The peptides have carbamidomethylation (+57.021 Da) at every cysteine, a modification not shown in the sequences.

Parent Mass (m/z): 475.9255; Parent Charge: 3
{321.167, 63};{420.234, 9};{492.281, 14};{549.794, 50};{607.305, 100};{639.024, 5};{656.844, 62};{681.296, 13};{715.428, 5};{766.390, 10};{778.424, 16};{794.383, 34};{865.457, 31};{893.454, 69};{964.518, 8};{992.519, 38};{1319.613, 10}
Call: LVDDRFFLICK (prob. 0.99)
Modifications: only the fixed ones
Precursor mass error: +4.2 ppm
Stretches of unproven order: R5-F7, I9-K11
What each peak is: 420.234 (y3) | 492.281 (y7 2+) | 549.794 (y8 2+) | 607.305 (y9 2+) | 656.844 (y10 2+) | 893.454 (b7) | 865.457 (a7)

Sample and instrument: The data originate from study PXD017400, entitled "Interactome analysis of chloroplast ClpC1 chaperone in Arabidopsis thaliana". The sample under study is from Arabidopsis thaliana. Sample conditions: material: rosette leaf, StrepTactin affinity eluate. Cleavage enzyme: trypsin. The mass spectrometer was Q Exactive.